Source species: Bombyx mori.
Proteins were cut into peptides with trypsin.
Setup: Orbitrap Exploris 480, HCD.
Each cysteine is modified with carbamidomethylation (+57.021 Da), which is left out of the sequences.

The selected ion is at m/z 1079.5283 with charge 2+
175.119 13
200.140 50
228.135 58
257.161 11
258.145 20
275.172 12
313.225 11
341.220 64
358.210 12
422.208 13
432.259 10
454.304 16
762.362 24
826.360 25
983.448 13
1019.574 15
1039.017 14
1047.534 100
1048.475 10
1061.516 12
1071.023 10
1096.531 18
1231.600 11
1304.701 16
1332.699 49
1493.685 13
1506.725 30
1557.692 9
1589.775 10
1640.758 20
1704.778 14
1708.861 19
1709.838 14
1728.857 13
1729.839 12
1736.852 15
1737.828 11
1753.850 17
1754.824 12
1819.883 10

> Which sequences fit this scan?
NLLLFFDRPSEPCFM[Oxidation]QK [99%]

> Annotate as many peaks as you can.
y2 at 275.17, y3 at 422.21, y6 at 826.36, y12 at 1557.69, b2 at 228.14, b3 at 341.22, b4 at 454.30, b8 at 1019.57, b11 at 1332.70, b13 at 1589.78, b14 at 1736.85, y2-H2O at 257.16, y2-NH3 at 258.15, y3-CH4SO at 358.21, y6-CH4SO at 762.36, y10-CH4SO at 1231.60, y12-CH4SO at 1493.69, y13-CH4SO at 1640.76, y14-CH4SO at 1753.85, b15-CH4SO at 1819.88, a2 at 200.14, a3 at 313.23, a11 at 1304.70, a14 at 1708.86, prec-CH4SO++ at 1047.53, prec-NH3++ at 1071.02